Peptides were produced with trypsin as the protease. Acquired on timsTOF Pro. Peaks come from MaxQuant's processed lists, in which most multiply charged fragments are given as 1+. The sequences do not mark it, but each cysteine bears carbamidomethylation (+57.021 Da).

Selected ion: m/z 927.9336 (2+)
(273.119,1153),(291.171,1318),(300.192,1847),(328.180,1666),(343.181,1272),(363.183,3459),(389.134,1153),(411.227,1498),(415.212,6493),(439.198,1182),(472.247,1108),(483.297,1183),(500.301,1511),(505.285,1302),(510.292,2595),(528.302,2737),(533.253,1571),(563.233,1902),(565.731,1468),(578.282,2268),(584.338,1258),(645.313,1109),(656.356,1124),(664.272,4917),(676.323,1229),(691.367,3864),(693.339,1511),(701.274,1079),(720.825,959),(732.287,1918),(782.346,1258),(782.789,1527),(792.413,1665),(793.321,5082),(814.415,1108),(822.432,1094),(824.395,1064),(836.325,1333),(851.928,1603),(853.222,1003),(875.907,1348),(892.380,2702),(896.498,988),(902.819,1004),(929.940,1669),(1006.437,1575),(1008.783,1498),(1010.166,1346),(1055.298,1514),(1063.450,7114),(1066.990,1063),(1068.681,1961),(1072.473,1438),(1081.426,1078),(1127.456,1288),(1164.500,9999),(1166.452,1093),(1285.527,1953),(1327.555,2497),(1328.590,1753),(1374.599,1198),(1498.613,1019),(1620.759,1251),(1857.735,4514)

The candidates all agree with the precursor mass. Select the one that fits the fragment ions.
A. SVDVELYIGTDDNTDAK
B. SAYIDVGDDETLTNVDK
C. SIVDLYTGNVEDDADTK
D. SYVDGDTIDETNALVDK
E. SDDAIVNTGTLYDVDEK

Option: C; peptide: SIVDLYTGNVEDDADTK. Match counts for b and y ions: 0 for A, 0 for B, 14 for C, 0 for D and 1 for E.

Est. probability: 99%
Annotation: TGN internal = 273.119, b3 = 300.192, y3 = 363.183, b4 = 415.212, b5-H2O = 510.292, b5 = 528.302, y6 = 664.272, b6 = 691.367, y13++ = 720.825, b7 = 792.413, y7 = 793.321, y16-NH3++ = 875.907, y8 = 892.380, y9 = 1006.437, y10 = 1063.450, y11 = 1164.500, y12 = 1327.555